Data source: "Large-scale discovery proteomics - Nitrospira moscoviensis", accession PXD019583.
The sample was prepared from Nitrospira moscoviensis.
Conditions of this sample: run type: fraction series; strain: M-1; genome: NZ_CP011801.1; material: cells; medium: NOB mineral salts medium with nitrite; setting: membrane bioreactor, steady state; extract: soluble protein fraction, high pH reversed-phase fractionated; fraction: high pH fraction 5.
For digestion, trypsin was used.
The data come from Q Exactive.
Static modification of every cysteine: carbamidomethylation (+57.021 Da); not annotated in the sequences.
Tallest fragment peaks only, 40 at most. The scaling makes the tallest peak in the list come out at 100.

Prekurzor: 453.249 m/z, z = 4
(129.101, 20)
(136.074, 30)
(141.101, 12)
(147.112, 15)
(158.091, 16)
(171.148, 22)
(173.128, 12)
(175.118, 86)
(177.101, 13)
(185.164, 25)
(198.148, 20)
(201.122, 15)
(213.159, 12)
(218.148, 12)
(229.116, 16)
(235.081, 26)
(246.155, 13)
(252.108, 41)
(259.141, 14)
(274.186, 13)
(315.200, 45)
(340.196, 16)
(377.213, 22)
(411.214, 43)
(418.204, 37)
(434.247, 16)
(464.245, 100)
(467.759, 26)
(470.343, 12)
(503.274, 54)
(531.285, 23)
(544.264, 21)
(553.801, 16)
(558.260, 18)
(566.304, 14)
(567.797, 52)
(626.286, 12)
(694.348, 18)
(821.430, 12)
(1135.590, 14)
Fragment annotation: y1 at 175.118, y3 at 377.213, y4 at 464.245, b2 at 229.116, b7 at 821.430, b7++ at 411.214, b8++ at 467.759, b9++ at 503.274, b10++ at 567.797, y1-NH3 at 158.091, y2-NH3 at 259.141, a2 at 201.122, IV-CO internal at 185.164, IV internal at 213.159
Best match: VELGRHELAEIVSTTR [0.99]
Modifications: none
Elemental formula: C77H132N24O26
Matched intensity: 49%
Bonds covered: 8 of 15
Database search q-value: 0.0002
Protein's organism: Nitrospira moscoviensis
Measured neutral mass: 1808.967 Da